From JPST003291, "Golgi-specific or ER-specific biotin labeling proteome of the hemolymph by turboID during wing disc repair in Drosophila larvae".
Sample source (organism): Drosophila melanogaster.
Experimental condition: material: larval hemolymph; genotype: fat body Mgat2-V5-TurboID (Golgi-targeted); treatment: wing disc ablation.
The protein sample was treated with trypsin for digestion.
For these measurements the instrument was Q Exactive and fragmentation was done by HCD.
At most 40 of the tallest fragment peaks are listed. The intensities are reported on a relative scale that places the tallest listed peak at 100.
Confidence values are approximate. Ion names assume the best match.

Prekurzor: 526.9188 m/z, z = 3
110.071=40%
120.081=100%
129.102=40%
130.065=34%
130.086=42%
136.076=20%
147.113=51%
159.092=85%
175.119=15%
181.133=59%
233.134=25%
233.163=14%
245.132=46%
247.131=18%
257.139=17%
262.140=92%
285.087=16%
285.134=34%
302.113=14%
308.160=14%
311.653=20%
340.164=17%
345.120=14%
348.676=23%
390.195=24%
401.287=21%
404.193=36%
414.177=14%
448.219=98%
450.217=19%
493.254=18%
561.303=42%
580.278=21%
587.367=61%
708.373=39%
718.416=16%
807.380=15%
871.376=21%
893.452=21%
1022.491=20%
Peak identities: immonium H (110.071); immonium F (120.081); y1-H2O (129.102); y1-NH3 (130.086); y1 (147.113); immonium W (159.092); a2 (245.132); internal FH-CO (257.139); y2 (262.140); internal FH (285.134); internal WD (302.113); internal FHE (414.177); y3 (448.219); b4-CH4SO (493.254); y4 (561.303); y9++ (580.278); y5 (708.373); b7-CH4SO (807.380); b7 (871.376); y7 (893.452); y8 (1022.491)
Suggested sequence: (+26)-M(ox)VFHEGQFLWDK (80%)